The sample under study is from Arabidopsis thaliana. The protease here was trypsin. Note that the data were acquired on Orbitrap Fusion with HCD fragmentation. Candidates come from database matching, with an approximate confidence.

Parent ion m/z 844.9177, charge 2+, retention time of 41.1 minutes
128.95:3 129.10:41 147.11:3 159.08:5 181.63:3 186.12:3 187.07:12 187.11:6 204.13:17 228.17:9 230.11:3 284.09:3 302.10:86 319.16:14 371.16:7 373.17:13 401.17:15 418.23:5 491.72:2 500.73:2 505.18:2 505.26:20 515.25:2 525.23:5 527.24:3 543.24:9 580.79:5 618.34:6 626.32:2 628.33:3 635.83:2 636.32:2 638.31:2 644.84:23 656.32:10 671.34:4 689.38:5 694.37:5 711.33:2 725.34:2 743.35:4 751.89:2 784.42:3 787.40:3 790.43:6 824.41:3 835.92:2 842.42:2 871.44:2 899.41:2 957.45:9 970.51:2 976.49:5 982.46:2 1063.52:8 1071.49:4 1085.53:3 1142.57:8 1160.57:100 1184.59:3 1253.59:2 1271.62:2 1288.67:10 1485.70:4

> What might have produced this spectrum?
DADVKPSGETAISVDGK, probability 99%

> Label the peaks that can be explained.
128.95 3 ?
129.10 41 y1-H2O+
147.11 3 y1+
159.08 5 a2+
181.63 3 ?
186.12 3 y2-H2O+
187.07 12 b2+
187.11 6 y2-NH3+
204.13 17 y2+
228.17 9 int(VK)
230.11 3 ?
284.09 3 b3-H2O+
302.10 86 b3+
319.16 14 y3+
371.16 7 int(PSGE)
373.17 13 a4+
401.17 15 b4+
418.23 5 y4+
491.72 2 b10-H2O++
500.73 2 b10++
505.18 2 ?
505.26 20 y5+
515.25 2 ?
525.23 5 ?
527.24 3 b11-H2O++
543.24 9 int(PSGETA)
580.79 5 y12++
618.34 6 y6+
626.32 2 b6+
628.33 3 ?
635.83 2 y13-H2O++
636.32 2 ?
638.31 2 ?
644.84 23 y13++
656.32 10 ?
671.34 4 ?
689.38 5 y7+
694.37 5 y14++
711.33 2 ?
725.34 2 ?
743.35 4 b15++
751.89 2 y15++
784.42 3 ?
787.40 3 y16++
790.43 6 y8+
824.41 3 ?
835.92 2 parent-H2O++
842.42 2 ?
871.44 2 ?
899.41 2 b9+
957.45 9 ?
970.51 2 ?
976.49 5 y10+
982.46 2 ?
1063.52 8 y11+
1071.49 4 b11+
1085.53 3 ?
1142.57 8 y12-H2O+
1160.57 100 y12+
1184.59 3 b12+
1253.59 2 b13-H2O+
1271.62 2 b13+
1288.67 10 y13+
1485.70 4 b15+

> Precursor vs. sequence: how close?
The m/z calculates to 844.9205, so the error is -3.3 ppm.

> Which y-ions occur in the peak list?
y1, y2, y3, y4, y5, y6, y7, y8, y10, y11, y12, y13, y14, y15 and y16.